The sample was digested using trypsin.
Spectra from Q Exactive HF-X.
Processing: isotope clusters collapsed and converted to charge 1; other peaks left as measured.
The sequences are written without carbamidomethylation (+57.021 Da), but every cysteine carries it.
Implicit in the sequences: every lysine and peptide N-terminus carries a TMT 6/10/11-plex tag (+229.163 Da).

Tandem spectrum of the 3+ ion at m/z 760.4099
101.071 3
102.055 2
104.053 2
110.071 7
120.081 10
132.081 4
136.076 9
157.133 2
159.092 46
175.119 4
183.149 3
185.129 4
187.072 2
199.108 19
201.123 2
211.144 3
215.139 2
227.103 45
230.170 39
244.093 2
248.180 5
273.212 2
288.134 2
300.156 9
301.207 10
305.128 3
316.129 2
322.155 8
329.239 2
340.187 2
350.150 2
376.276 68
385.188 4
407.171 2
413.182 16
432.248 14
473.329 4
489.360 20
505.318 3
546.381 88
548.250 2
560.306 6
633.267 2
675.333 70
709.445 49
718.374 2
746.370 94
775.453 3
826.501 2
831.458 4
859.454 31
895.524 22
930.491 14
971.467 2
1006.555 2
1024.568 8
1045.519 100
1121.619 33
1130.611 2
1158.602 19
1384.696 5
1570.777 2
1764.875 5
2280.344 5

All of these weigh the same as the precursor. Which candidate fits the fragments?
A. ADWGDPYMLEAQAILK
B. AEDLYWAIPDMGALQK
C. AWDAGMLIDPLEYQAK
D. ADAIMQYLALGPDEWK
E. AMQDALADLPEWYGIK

Select E (AMQDALADLPEWYGIK).

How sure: secure, 99%
Annotated peaks:
* 101.07 = imm Q
* 102.06 = imm E
* 104.05 = imm M
* 136.08 = imm Y
* 157.13 = int. AL-CO
* 159.09 = imm W
* 183.15 = int. LP-CO
* 185.13 = int. AL
* 187.07 = int. DA
* 199.11 = int. PE-CO
* 211.14 = int. LP
* 227.10 = int. PE
* 230.17 = cleaved tag
* 244.09 = int. QD
* 273.21 = a1
* 288.13 = int. EW-CO
* 300.16 = int. DAL
* 301.21 = b1
* 316.13 = int. EW
* 322.16 = int. WY-CO
* 340.19 = int. LPE
* 350.15 = int. WY
* 376.28 = y1
* 407.17 = int. WYG
* 413.18 = int. PEW
* 432.25 = b2
* 489.36 = y2
* 546.38 = y3
* 560.31 = b3
* 633.27 = int. PEWYG
* 675.33 = b4
* 709.45 = y4
* 718.37 = a5
* 746.37 = b5
* 831.46 = a6
* 859.45 = b6
* 895.52 = y5
* 930.49 = b7
* 1006.56 = y6-H2O
* 1024.57 = y6
* 1045.52 = b8
* 1121.62 = y7
* 1130.61 = a9
* 1158.60 = b9
* 1384.70 = b11
* 1570.78 = b12